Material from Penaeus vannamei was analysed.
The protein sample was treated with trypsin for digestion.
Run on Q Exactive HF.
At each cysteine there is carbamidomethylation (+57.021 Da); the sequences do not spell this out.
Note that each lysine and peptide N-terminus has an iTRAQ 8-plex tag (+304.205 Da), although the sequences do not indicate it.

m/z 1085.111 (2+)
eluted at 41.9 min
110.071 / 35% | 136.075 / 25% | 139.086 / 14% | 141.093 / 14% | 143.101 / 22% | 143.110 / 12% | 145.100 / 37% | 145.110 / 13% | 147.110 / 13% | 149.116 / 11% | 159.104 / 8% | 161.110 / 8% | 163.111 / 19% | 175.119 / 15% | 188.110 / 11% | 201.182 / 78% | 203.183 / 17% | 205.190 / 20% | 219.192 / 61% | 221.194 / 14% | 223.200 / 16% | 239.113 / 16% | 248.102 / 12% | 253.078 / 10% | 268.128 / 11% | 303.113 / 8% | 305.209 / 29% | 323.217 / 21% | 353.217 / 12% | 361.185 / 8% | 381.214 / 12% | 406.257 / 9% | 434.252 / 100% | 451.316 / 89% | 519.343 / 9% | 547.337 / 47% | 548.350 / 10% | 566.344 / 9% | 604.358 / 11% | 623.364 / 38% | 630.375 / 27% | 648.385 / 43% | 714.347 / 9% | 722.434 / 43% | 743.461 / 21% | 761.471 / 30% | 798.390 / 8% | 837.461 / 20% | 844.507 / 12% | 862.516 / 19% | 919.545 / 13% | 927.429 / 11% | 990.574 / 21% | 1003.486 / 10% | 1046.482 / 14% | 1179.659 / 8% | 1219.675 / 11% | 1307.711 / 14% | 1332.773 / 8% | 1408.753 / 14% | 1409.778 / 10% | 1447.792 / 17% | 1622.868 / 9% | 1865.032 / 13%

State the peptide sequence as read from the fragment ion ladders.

For precursor m/z 1085.111 and charge 2+: neutral mass 2168.207 Da.

The y series goes from the C-terminus, and its starting value is water plus a proton (19.018):
y1 451.316: +432.298 = K(+304.21)
y2 566.344: +115.028 = D
y3 623.364: +57.020 = G
y4 722.434: +99.070 = V
y5 837.461: +115.027 = D
y? 1179.659: +342.198 = tentatively R + W, order unknown
y? 1307.711: +128.052 = tentatively Q, or A + G, order unknown
y? 1408.753: +101.042 = T
y? 1622.868: +214.115 = tentatively D + V, or L/I + T, order unknown
Going from the last y ion to the whole peptide (MH+): 546.35 = tentatively E + L/I, after taking off the terminal +304.21, order unknown

We read the b series from the N-terminus, starting from a proton (1.007):
b1 434.252: +433.245 = E with the terminal +304.21
b2 547.337: +113.085 = L/I
b3 648.385: +101.048 = T
b4 761.471: +113.086 = L/I
b5 862.516: +101.045 = T
b6 919.545: +57.029 = G
b7 990.574: +71.029 = A
b9 1219.675: +229.101 = tentatively Q + T, order unknown
b10 1332.773: +113.098 = L/I
b11 1447.792: +115.019 = D

From these steps alone: ELTLTGA<229.101>LDVGDK. Read L as L or I.

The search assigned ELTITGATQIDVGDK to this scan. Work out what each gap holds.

229.101 Da is TQ, whose residues add up to 229.106.
Whole peptide: calculated 2168.215 Da, measured 2168.207.

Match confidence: 99%
Ion assignments:
451.316 → y1
566.344 → y2
623.364 → y3
722.434 → y4
837.461 → y5
1179.659 → y8
1307.711 → y10
1408.753 → y11
1622.868 → y13
434.252 → b1
547.337 → b2
648.385 → b3
761.471 → b4
862.516 → b5
919.545 → b6
990.574 → b7
1219.675 → b9
1332.773 → b10
1447.792 → b11
630.375 → b3-H2O
743.461 → b4-H2O
844.507 → b5-H2O
406.257 → a1
519.343 → a2